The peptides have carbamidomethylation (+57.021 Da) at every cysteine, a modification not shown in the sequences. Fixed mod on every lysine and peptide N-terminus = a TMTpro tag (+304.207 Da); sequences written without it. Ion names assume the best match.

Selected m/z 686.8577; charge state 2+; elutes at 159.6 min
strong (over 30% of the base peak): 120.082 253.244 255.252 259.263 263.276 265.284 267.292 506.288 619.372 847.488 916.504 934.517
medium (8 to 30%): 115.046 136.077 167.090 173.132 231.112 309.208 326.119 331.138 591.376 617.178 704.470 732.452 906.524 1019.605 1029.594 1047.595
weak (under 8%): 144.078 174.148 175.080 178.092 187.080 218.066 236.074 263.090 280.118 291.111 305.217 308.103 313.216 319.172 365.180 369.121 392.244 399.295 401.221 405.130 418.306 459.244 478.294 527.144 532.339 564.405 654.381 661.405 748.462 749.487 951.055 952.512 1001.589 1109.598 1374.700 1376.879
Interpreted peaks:
619.372  b3
506.288  b2
934.517  b6
847.488  b5
120.082  imm(F)
916.504  b6-H2O
732.452  b4
326.119  y2
591.376  a3
1019.605  a7
1047.595  b7
1029.594  b7-H2O
906.524  a6
308.103  y2-H2O
392.244  b1
478.294  a2
Match: SNILDSICF
Est. probability: 99%
Chemical formula: C54[13C]7H98N12[15N]2O19S | Error: -1.5 ppm | Share of listed intensity explained: 41% | Backbone bonds with an ion: 7 of 8 | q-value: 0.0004 | Protein: Structural maintenance of chromosomes protein (Smc2, A0A9J7JAN7) | Organism: Cricetulus griseus

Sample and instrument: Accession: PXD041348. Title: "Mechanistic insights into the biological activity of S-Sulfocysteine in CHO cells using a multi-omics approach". Organism: Cricetulus griseus. The sample: run type: fraction series; strain: CHO-K1 GS; material: cells; extract: tryptic peptides, high pH reversed-phase fraction; fraction: fraction 3. The protease used was trypsin. Mass spectrometer used: timsTOF Pro.